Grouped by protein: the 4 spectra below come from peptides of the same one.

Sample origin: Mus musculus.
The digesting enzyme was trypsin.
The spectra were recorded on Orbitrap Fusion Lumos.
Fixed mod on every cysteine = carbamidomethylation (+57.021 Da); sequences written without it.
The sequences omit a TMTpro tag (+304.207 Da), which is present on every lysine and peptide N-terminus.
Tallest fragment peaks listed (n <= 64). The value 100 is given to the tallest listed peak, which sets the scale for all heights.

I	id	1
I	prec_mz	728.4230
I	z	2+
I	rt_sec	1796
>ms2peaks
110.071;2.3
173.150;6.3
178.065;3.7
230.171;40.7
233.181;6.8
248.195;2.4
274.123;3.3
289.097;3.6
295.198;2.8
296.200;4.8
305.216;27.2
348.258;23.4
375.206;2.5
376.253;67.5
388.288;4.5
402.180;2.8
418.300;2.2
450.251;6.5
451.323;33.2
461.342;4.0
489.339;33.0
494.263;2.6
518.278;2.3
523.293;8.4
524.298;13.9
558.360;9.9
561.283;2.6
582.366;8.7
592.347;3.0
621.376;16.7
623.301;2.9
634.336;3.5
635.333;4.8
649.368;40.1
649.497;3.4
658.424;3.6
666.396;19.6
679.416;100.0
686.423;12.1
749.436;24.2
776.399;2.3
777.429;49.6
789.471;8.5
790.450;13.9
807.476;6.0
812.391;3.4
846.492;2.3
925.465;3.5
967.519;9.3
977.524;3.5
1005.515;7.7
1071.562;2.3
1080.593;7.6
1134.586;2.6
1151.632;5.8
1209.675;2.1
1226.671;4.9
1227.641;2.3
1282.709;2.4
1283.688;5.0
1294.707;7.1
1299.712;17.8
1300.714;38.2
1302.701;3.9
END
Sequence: ALCQPMK
Conf.: confident, 99%
Annotated peaks: {"y1": 451.32, "y2": 582.37, "y3": 679.42, "y4": 807.48, "y6": 1080.59, "b1": 376.25, "b2": 489.34, "b3": 649.37, "b4": 777.43, "b6": 1005.52, "y4-H2O": 789.47, "y4-NH3": 790.45, "a1": 348.26, "a2": 461.34, "a3": 621.38, "a4": 749.44, "a6": 977.52, "int LC": 274.12, "int CQ": 289.10, "int LCQ": 402.18, "cleaved tag": 305.22}

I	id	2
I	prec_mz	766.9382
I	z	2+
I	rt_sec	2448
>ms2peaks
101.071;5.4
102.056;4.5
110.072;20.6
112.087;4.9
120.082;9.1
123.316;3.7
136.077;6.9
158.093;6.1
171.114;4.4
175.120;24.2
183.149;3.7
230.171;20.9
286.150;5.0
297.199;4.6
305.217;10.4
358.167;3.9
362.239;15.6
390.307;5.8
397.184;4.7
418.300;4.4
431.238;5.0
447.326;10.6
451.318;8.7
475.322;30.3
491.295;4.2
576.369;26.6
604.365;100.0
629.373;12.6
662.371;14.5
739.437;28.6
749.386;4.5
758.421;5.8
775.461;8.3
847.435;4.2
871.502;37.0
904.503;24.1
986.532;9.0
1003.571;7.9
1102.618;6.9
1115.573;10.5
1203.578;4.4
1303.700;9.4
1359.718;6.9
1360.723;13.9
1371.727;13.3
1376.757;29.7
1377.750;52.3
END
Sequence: LEDLEVVQQR
Conf.: confident, 99%
Annotated peaks: {"y1": 175.12, "y3": 431.24, "y5": 629.37, "y6": 758.42, "y7": 871.50, "y8": 986.53, "y9": 1115.57, "b1": 418.30, "b3": 662.37, "b4": 775.46, "b5": 904.50, "b6": 1003.57, "y1-NH3": 158.09, "y2-NH3": 286.15, "a1": 390.31, "Imm-Q": 101.07, "Imm-E": 102.06, "Imm-R-NH3": 112.09, "cleaved tag": 305.22}

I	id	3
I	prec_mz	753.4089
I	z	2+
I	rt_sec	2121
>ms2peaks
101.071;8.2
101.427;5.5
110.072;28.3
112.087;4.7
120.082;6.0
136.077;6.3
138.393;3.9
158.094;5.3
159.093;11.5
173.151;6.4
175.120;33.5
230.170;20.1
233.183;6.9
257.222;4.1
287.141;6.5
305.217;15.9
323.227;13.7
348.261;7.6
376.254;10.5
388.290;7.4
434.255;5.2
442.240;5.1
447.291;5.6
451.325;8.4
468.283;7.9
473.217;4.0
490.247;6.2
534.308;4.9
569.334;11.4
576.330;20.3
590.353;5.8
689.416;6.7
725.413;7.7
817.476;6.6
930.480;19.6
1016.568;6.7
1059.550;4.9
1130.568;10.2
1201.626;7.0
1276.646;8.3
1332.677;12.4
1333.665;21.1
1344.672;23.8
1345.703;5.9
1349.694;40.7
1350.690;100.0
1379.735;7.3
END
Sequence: AAELQAQWER
Conf.: confident, 99%
Annotated peaks: {"y1": 175.12, "y3": 490.25, "y7": 930.48, "y9": 1130.57, "b1": 376.25, "b2": 447.29, "b3": 576.33, "b4": 689.42, "b5": 817.48, "b7": 1016.57, "y1-NH3": 158.09, "y3-NH3": 473.22, "a1": 348.26, "Imm-Q": 101.07, "Imm-R-NH3": 112.09, "Imm-W": 159.09, "cleaved tag": 305.22}

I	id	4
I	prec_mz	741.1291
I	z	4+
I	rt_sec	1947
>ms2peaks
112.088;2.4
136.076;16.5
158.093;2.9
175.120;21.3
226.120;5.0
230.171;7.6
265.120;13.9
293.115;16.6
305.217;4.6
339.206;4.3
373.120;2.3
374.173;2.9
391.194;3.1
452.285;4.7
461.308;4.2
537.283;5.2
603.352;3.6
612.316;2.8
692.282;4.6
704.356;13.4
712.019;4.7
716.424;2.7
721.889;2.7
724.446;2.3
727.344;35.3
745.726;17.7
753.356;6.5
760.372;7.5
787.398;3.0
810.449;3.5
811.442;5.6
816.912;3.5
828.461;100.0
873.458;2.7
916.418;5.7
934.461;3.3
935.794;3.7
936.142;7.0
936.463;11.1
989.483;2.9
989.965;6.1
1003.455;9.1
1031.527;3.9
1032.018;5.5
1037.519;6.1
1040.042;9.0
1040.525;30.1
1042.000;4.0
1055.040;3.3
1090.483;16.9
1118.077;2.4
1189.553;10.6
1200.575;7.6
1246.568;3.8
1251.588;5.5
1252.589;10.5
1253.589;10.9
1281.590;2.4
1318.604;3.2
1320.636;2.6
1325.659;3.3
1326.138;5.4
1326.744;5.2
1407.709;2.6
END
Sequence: FCDPGKEYRPCDPQLVSER
Conf.: confident, 99%
Annotated peaks: {"y1": 175.12, "y3": 391.19, "y5": 603.35, "y7": 828.46, "y10": 1200.58, "y12++": 760.37, "y16++": 1118.08, "y16+++": 745.73, "b1": 452.29, "b2": 612.32, "b3": 727.34, "b7++": 721.89, "b12+++": 712.02, "y1-NH3": 158.09, "y3-NH3": 374.17, "y7-H2O": 810.45, "y7-NH3": 811.44, "int PQ": 226.12, "int EY-CO": 265.12, "int EY": 293.12, "int PQL": 339.21, "int CDP": 373.12, "Imm-R-NH3": 112.09, "Imm-Y": 136.08, "cleaved tag": 305.22}

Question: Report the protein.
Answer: Spectrin beta chain (Sptbn2, Q68FG2).